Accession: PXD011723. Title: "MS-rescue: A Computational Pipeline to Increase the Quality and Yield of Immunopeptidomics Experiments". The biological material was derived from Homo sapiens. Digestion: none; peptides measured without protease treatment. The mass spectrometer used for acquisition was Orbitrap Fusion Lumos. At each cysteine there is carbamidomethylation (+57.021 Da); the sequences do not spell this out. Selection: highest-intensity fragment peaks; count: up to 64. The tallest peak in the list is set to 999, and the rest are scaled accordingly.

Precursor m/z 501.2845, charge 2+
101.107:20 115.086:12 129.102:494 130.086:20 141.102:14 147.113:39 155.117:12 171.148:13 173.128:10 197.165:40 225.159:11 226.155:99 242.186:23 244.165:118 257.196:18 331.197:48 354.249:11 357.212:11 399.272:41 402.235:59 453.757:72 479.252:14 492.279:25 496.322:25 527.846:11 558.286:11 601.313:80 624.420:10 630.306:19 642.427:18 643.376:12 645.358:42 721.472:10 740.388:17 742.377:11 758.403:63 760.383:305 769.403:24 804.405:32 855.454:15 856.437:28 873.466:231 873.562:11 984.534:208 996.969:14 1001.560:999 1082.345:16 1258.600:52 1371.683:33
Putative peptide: KIDSNISPK
Assignment confidence: probable
Other contenders: KLDSQVSPK (outside chance)
More than one sequence is compatible with the scan.
Molecular formula: C43H76N12O15 | Monoisotopic mass: 1000.5553 Da | Error: -0.9 ppm | Bond coverage: 7 of 8 | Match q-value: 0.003 | Protein: ESF1 homolog (ESF1, Q9H501) | Position in protein: 147-155 | Precursor neutral mass: 1000.554 Da | Residues the ladder does not order: S4-N5
Explained peaks (first sequence): 147.11 = y1, 244.17 = y2, 331.20 = y3, 645.36 = y6, 760.38 = y7, 873.47 = y8, 242.19 = b2, 357.21 = b3, 558.29 = b5, 758.40 = b7, 855.45 = b8, 129.10 = y1-18, 130.09 = y1-17, 226.16 = y2-18, 742.38 = y7-18, 856.44 = y8-17, 225.16 = b2-17, 740.39 = b7-18, 101.11 = a1, 492.28 = precursor-18^2+, 1001.56 = precursor